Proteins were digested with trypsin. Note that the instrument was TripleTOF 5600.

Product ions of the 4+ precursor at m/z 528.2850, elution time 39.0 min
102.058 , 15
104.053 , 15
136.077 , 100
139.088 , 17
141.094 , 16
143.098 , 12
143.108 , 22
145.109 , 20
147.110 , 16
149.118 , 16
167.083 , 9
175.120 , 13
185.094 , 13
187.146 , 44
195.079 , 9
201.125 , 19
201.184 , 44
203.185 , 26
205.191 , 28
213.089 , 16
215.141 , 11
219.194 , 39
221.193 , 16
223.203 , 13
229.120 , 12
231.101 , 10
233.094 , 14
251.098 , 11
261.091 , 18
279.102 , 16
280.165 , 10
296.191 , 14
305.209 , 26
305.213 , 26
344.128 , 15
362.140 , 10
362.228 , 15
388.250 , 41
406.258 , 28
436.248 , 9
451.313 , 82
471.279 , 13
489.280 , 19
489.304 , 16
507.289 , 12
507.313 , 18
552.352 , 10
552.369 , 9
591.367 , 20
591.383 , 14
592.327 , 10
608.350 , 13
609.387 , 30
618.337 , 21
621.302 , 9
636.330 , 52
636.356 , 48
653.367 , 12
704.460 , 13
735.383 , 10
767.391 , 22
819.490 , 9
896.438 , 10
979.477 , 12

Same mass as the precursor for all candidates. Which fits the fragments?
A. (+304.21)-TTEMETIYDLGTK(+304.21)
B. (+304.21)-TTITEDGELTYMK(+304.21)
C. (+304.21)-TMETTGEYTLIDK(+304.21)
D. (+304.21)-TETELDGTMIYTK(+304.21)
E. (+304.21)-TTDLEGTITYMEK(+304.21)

Option A. The counts of b and y ions that match are 8 for A, 3 for B, 3 for C, 4 for D and 3 for E.

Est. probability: 99%
Fragment ions: 104.053 is imm(M) | 136.077 is imm(Y) | 296.191 is y3-H2O(2+) | 305.213 is tag ion | 344.128 is int(TEM-H2O) | 362.140 is int(TEM) | 406.258 is b1 | 451.313 is y1 | 489.304 is b2-H2O | 507.313 is b2 | 552.369 is y2 | 591.383 is y3-H2O | 608.350 is a3 | 609.387 is y3 | 618.337 is b3-H2O | 636.356 is b3 | 704.460 is y4-H2O | 767.391 is b4 | 819.490 is y5-H2O | 896.438 is b5 | 979.477 is b6-H2O